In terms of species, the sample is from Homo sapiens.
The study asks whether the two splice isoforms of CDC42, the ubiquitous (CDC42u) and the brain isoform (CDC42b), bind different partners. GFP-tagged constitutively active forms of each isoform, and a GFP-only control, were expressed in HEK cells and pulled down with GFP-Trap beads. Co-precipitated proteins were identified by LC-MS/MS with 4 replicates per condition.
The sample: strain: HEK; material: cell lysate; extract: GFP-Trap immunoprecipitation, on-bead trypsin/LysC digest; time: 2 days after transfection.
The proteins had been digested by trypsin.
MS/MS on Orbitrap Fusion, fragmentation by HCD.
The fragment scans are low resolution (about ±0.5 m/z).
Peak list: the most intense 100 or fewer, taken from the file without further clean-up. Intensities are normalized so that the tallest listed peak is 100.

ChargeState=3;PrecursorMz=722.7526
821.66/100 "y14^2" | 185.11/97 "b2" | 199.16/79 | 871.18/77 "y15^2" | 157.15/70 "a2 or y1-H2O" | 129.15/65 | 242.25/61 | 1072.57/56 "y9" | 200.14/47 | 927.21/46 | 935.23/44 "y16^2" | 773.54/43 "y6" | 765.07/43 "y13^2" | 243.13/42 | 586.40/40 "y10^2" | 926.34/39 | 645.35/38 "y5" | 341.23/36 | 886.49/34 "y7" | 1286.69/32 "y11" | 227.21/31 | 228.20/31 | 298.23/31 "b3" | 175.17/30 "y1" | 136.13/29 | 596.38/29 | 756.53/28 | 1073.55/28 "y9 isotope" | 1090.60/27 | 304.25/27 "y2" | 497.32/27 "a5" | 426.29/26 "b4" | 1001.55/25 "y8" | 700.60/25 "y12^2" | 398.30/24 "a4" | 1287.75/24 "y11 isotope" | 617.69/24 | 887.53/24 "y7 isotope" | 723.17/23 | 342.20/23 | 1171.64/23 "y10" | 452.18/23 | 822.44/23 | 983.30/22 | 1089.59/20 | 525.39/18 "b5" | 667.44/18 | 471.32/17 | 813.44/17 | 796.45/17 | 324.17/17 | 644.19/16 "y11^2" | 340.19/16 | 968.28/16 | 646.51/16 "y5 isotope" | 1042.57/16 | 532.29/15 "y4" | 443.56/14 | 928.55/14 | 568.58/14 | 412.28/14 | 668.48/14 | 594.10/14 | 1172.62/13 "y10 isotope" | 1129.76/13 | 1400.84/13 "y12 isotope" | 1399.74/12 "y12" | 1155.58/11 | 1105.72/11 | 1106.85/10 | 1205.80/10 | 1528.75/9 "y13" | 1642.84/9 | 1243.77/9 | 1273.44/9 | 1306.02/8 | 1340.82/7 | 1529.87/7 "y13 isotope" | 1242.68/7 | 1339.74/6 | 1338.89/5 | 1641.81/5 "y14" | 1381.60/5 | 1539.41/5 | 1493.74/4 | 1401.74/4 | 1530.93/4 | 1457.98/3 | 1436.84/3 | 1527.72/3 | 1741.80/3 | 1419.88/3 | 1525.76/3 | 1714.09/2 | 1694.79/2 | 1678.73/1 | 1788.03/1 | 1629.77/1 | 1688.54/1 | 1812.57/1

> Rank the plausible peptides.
{"ALIQVLELDVADIKIVEER": "confident"}